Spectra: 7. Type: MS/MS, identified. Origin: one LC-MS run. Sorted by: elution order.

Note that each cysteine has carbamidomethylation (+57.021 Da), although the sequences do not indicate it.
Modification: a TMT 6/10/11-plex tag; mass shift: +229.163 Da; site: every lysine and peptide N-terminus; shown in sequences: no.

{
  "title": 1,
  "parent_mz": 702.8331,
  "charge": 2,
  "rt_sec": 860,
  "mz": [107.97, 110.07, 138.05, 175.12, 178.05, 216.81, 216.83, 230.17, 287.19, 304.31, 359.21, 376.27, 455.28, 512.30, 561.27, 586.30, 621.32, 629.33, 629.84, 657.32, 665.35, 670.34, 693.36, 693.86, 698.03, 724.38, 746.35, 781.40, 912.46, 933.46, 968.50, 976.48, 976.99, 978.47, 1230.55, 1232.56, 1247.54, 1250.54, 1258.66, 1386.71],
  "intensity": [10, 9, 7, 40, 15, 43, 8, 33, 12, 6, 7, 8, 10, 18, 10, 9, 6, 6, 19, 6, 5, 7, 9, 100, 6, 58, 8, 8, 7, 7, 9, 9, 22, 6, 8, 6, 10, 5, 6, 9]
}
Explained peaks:
- 175.12: y1
- 359.21: b1
- 561.27: b3
- 933.46: b6
- 1230.55: b8
- 110.07: immonium H
- 230.17: whole tag
Possible peptides: {"ESDCLVCHR": "90%"}

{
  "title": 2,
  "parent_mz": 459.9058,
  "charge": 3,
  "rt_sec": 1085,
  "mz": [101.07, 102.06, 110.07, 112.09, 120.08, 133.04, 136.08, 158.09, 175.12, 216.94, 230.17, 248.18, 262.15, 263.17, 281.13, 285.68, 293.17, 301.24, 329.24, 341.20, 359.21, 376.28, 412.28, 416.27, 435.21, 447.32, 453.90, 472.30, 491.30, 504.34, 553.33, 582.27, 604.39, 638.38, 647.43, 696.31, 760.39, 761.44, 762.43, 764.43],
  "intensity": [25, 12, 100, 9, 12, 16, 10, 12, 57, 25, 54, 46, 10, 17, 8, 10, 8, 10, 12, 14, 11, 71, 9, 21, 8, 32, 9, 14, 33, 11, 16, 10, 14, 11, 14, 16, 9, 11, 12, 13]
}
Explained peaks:
- 175.12: y1
- 435.21: y3
- 582.27: y4
- 696.31: y5
- 329.24: b1
- 416.27: b2
- 553.33: b3
- 341.20: b4++
- 158.09: y1-NH3
- 301.24: a1
- 453.90: precursor-NH3+++
- 101.07: immonium Q
- 102.06: immonium E
- 110.07: immonium H
- 112.09: immonium R-NH3
- 120.08: immonium F
- 230.17: whole tag
Possible peptides: {"VSHQNFMER selected as M+1": "90%"}

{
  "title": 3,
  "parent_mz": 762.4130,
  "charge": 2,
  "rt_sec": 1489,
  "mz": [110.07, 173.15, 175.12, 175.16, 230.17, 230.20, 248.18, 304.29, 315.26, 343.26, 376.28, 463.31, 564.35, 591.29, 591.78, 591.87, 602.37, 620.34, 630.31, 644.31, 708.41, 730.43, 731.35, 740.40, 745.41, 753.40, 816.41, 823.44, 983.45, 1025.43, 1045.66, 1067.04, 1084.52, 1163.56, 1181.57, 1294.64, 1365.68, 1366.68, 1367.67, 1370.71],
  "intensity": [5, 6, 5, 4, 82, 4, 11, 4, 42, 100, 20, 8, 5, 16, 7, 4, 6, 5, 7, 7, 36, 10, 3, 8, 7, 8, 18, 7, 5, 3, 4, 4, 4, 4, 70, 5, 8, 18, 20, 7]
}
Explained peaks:
- 376.28: y1
- 463.31: y2
- 564.35: y3
- 708.41: y5
- 823.44: y6
- 1084.52: y8
- 1181.57: y9
- 591.29: y9++
- 343.26: b1
- 816.41: b5
- 1163.56: y9-H2O
- 315.26: a1
- 753.40: precursor-H2O++
- 230.17: whole tag
Possible peptides: {"LPTCDGSTSK": "99%"}

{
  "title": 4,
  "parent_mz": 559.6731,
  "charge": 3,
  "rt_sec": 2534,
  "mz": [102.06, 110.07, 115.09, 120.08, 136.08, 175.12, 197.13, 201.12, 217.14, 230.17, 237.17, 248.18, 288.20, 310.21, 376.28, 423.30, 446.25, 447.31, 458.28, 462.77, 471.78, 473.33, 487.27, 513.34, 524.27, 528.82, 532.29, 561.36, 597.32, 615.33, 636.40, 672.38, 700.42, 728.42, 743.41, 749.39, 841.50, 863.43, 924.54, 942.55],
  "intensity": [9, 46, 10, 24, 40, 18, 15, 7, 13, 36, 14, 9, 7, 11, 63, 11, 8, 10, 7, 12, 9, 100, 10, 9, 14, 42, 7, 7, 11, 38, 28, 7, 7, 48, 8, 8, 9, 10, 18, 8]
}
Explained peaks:
- 376.28: y1
- 473.33: y2
- 237.17: y2++
- 636.40: y3
- 615.33: b5
- 728.42: b6
- 841.50: b7
- 942.55: b8
- 597.32: b5-H2O
- 924.54: b8-H2O
- 700.42: a6
- 201.12: internal-SI
- 136.08: immonium Y
- 230.17: whole tag
Possible peptides: {"SPGGSIITVYPK": "99%"}

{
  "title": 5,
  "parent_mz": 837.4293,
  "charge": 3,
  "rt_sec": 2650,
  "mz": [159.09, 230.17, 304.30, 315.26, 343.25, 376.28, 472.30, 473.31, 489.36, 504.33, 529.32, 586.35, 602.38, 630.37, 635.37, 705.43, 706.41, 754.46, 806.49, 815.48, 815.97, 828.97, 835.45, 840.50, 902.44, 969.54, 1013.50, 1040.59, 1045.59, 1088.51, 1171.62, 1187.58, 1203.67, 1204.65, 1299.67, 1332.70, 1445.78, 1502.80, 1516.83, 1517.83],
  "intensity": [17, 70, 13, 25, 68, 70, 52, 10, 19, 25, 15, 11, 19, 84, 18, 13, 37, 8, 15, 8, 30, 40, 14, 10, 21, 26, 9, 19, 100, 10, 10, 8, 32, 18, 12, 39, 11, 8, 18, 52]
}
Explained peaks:
- 376.28: y1
- 489.36: y2
- 705.43: y4
- 806.49: y5
- 902.44: b6
- 1088.51: b7
- 1187.58: b8
- 159.09: immonium W
- 230.17: whole tag
Possible peptides: {"VQDTDNWVSVDSETSEIK": "90%"}
Apparently also in the isolation window: IEGTPLEAMQK (2+), giving b2 472.30, y2 504.33, b3 529.32, y3 635.37, y4 706.41, y5 835.45, b6 840.50, b7 969.54, y7 1045.59, b9 1171.62, b10 1299.67, y10 1332.70

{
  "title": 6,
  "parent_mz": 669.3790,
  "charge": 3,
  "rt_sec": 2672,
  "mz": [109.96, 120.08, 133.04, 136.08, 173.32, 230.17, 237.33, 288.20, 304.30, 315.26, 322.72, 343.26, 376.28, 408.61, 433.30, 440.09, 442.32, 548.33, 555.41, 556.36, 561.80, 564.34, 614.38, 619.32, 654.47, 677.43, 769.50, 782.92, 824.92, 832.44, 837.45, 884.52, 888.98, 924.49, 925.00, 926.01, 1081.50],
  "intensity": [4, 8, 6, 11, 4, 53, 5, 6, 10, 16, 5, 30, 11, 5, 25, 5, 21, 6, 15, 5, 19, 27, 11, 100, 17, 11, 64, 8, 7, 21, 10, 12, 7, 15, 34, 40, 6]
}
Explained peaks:
- 376.28: y1
- 433.30: y2
- 564.34: y3
- 677.43: y4
- 837.45: y5
- 561.80: y7++
- 619.32: y8++
- 782.92: y11++
- 832.44: y12++
- 343.26: b1
- 442.32: b2
- 555.41: b3
- 654.47: b4
- 769.50: b5
- 884.52: b6
- 315.26: a1
- 133.04: immonium C(cam)
- 230.17: whole tag
Possible peptides: {"IVLVDDRECLMGK": "99%"}

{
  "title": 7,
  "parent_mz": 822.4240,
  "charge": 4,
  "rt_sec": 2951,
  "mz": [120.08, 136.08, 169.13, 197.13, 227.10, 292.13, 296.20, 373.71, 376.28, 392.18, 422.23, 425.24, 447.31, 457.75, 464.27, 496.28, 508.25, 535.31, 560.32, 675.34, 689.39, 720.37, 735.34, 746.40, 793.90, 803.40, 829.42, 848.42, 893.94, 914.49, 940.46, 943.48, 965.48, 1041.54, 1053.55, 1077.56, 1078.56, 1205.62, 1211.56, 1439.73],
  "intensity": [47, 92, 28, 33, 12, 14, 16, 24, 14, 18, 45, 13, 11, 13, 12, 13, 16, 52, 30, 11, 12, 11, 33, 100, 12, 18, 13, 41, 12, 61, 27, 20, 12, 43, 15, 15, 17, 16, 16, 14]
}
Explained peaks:
- 560.32: y5
- 675.34: y6
- 803.40: y7
- 940.46: y8
- 1053.55: y9
- 1439.73: y13
- 720.37: y13++
- 793.90: y14++
- 829.42: y15++
- 893.94: y16++
- 943.48: y17++
- 1041.54: y19++
- 464.27: b2
- 535.31: b3
- 689.39: b5
- 746.40: b6
- 914.49: b8
- 1077.56: b9
- 1205.62: b10
- 169.13: internal-PV-CO
- 197.13: internal-PV
- 292.13: internal-YQ
- 296.20: internal-PVV
- 425.24: internal-PVVE
- 496.28: internal-PVVEA
- 120.08: immonium F
- 136.08: immonium Y
- 1078.56: b9 isotope
Possible peptides: {"AYAPGGPAYQPVVEAFGTDILHQDGTINR": "99%"}

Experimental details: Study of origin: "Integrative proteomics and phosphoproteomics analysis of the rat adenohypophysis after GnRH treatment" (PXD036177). The sample comes from Rattus norvegicus. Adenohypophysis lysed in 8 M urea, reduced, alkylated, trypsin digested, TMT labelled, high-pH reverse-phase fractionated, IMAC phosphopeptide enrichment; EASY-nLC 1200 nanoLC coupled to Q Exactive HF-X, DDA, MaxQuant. Peptides were generated by digestion with trypsin. Fragmentation was done with HCD.